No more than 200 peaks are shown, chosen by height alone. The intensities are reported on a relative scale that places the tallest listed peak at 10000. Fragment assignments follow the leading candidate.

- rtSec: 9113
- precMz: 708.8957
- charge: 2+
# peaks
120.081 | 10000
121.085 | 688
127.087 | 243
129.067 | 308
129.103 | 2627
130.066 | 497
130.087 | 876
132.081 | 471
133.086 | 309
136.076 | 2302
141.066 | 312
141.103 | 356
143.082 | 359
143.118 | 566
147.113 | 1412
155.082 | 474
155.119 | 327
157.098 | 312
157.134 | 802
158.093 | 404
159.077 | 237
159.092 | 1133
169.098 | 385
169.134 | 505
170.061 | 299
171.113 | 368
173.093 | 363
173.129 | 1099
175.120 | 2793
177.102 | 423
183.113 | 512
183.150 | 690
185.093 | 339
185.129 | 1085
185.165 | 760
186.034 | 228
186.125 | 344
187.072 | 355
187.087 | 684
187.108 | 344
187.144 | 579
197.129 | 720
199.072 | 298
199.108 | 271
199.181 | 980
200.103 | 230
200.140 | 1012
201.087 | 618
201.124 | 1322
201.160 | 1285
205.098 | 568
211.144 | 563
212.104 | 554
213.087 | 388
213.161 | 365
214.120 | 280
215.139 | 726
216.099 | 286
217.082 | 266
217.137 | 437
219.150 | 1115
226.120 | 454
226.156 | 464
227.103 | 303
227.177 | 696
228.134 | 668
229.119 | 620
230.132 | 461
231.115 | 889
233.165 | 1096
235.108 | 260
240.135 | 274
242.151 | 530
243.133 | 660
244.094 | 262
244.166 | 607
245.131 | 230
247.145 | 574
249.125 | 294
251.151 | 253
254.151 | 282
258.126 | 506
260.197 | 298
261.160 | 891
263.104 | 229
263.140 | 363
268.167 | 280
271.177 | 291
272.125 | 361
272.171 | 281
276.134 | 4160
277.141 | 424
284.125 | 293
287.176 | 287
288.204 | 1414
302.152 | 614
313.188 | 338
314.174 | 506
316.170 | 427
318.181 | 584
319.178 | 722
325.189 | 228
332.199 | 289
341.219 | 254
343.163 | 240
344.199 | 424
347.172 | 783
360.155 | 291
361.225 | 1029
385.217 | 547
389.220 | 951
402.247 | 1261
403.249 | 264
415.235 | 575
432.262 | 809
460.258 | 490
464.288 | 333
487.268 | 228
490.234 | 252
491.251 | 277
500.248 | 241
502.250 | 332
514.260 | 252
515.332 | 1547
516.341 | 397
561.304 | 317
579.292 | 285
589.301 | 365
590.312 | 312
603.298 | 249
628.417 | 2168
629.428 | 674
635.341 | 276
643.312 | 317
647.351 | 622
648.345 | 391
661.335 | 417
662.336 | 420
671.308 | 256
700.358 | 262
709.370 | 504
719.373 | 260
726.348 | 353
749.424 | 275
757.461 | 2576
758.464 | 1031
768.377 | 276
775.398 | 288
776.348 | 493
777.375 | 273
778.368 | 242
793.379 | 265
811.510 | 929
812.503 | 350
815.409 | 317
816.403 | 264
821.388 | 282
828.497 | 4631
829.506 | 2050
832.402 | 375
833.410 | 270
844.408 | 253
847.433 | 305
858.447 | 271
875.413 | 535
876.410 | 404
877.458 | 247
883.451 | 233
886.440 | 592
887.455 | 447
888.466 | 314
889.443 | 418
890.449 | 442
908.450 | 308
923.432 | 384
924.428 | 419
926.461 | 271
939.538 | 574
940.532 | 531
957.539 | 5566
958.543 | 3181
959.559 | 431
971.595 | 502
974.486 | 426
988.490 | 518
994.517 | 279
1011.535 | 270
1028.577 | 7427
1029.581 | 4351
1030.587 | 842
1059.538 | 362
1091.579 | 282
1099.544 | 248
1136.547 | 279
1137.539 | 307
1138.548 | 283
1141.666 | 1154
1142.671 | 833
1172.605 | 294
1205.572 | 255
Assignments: {"120.08": "F immonium", "1028.58": "y(9)", "957.54": "y(8)", "828.50": "y(7)", "1029.58": "y(9)+i", "276.13": "b(3)", "958.54": "y(8)+i", "175.12": "y(1)", "757.46": "y(6)", "628.42": "y(5)", "829.51": "y(7)+i", "515.33": "y(4)", "288.20": "y(2)", "402.25": "y(3)", "1141.67": "y(10)", "233.17": "FL-28 internal", "185.13": "LA internal", "758.46": "y(6)+i", "361.23": "a(4)", "200.14": "LN-28 internal", "199.18": "LL-28 internal", "389.22": "b(4)", "261.16": "FL internal", "1030.59": "y(9)+2i", "1142.67": "y(10)+i", "432.26": "a(5)", "157.13": "LA-28 internal", "215.14": "EL-28 internal", "227.18": "LL internal", "121.09": "F immonium+i", "228.13": "LN internal", "243.13": "EL internal", "201.09": "AE internal", "318.18": "GFL internal", "939.54": "y(8)-18", "205.10": "GF internal", "385.22": "y(3)-17", "258.13": "b(3)-18", "314.17": "LAE internal", "460.26": "b(5)", "277.14": "b(3)+i", "177.10": "GF-28 internal", "158.09": "y(1)-17", "589.30": "b(6)", "173.09": "AE-28 internal", "272.13": "AEA internal", "561.30": "a(6)", "129.07": "b(2)", "271.18": "y(2)-17", "332.20": "FLA internal", "403.25": "y(3)+i", "341.22": "LLN internal"}
Sequence: AGFLAEAELLNLR (0.99)
Precursor mass error: -0.3 ppm
Matched intensity: 54%
Protein: Transketolase (TKT, P29401)
Residues: 89-101
Species: Homo sapiens
Neutral mass: 1415.777 Da
Order not fixed by the main ion series: A1-G2

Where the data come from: Species: Homo sapiens. Experimental condition: run type: fraction series; strain: HEK293; material: cells; dose: 250 µg peptide; fraction: 03. Fragmentation was done with HCD.